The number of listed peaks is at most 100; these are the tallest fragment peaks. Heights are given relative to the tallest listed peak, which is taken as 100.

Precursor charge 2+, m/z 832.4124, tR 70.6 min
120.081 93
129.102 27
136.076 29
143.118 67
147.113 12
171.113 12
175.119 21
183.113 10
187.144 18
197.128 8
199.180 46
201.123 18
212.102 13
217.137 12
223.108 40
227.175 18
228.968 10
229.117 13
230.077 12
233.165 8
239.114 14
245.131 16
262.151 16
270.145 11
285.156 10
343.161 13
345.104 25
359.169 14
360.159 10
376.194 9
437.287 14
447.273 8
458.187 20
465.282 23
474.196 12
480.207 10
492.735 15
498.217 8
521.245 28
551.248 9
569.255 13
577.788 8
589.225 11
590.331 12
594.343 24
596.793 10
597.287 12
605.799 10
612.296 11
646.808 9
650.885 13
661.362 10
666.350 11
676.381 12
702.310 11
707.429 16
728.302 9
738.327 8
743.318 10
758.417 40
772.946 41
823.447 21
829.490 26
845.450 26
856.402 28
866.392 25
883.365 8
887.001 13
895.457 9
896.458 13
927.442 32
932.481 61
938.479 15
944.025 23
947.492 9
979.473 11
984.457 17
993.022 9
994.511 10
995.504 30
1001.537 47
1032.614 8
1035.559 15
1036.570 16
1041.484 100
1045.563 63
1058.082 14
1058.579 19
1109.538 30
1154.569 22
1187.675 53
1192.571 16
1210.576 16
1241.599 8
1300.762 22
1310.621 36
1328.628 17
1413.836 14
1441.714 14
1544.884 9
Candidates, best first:
1) KGPSDEEIAGGLSSLFG	0.99
Formula: C72H114N18O27
Calculated mass: 1662.8101 Da
Matched intensity: 24%
Observed mass: 1662.810 Da
Peak labels:
b11	1041.484
imm F	120.081
y2	223.108
b14-H2O	1310.621
b9	927.442
b11++	521.245
b8	856.402
b12	1154.569
b14	1328.628
b10	984.457
b10++	492.735
b15	1441.714
b13-H2O++	612.296
b7	743.318
b13	1241.599
b12++	577.788

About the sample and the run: Recorded for this sample: organism: Metallosphaera javensis and Candidatus Micrarchaeota ARM-1; material: whole cells; treatment: co-culture with symbiont ARM-1. Protease used: trypsin. Measured on Orbitrap Exploris 480 (HCD).